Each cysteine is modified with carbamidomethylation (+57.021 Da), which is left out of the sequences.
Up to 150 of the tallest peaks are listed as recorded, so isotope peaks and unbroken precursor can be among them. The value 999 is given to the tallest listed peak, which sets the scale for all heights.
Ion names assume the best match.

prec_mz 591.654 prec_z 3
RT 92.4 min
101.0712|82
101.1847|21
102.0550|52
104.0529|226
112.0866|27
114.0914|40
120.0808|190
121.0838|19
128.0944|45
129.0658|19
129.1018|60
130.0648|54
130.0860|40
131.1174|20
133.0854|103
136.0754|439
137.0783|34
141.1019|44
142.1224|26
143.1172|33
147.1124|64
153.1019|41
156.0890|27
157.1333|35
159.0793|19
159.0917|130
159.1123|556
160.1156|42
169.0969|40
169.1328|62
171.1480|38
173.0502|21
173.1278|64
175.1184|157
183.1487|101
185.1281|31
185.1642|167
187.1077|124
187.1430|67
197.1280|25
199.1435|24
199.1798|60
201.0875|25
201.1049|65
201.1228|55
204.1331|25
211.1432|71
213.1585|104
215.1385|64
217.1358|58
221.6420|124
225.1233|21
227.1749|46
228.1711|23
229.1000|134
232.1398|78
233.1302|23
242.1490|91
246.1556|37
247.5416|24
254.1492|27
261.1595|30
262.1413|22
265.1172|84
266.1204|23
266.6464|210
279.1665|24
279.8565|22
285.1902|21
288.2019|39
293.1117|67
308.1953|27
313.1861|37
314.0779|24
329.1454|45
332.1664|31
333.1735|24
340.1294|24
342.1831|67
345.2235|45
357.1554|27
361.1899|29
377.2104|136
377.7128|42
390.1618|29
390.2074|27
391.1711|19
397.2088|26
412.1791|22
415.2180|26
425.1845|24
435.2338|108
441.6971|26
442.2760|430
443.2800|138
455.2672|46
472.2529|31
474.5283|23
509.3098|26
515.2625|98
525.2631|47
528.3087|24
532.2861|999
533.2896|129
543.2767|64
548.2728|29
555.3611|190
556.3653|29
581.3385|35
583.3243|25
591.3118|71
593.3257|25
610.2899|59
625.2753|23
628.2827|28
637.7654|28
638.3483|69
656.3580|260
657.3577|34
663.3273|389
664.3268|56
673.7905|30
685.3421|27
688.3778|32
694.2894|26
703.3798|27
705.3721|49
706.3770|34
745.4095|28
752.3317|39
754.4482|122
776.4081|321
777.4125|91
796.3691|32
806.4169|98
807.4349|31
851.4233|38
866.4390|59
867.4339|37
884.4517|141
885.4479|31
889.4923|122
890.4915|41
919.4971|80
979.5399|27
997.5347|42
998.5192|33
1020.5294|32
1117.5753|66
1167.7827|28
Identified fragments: 101.0712 immonium Q, 102.0550 immonium E, 104.0529 immonium M, 112.0866 immonium R-NH3, 136.0754 immonium Y, 137.0783 immonium Y isotope, 175.1184 y1, 183.1487 internal-LP-CO, 187.1430 internal-TL-CO, 197.1280 internal-TL-H2O, 199.1798 internal-IL-CO, 201.0875 internal-AE, 201.1049 internal-PM-CO, 211.1432 internal-LP, 215.1385 internal-TL, 225.1233 b2-NH3, 227.1749 internal-IL, 229.1000 internal-PM, 242.1490 b2, 266.6464 y4 2+, 285.1902 a3, 313.1861 b3, 329.1454 internal-QAE, 332.1664 y5 2+, 342.1831 internal-LPM, 415.2180 internal-AETL, 435.2338 y3, 455.2672 internal-LPMI, 515.2625 y4-NH3, 525.2631 b5-H2O, 532.2861 y4, 533.2896 y4 isotope, 543.2767 b5, 638.3483 b6-H2O, 656.3580 b6, 657.3577 b6 isotope, 663.3273 y5, 664.3268 y5 isotope, 776.4081 y6, 777.4125 y6 isotope, 866.4390 b8-H2O, 884.4517 b8, 885.4479 b8 isotope, 889.4923 y7, 890.4915 y7 isotope, 997.5347 b9, 1020.5294 y8, 1117.5753 y9
Likeliest peptide: IQAETLPMILMPPYR
Assignment confidence: 0.99
Modifications: none; Elemental formula: C81H133N19O21S2; Backbone bonds with an ion: 11 of 14; Source protein: RNA helicase (AXG93_1923s1700, A0A176VDJ7); Residues: 171-185; Species: Marchantia polymorpha; Measured neutral mass: 1771.940 Da

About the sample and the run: Derived from Marchantia polymorpha. Sample conditions: run type: fraction series; material: thallus with rhizoids; pooled conditions: Tak-1, Tak-2, Mpfer-1, Mpmri-1; extract: strong cation exchange fractionation; fraction: SCX fraction 8. Proteins were digested with trypsin. The mass spectrometer used was Q Exactive Plus, with HCD as the fragmentation method.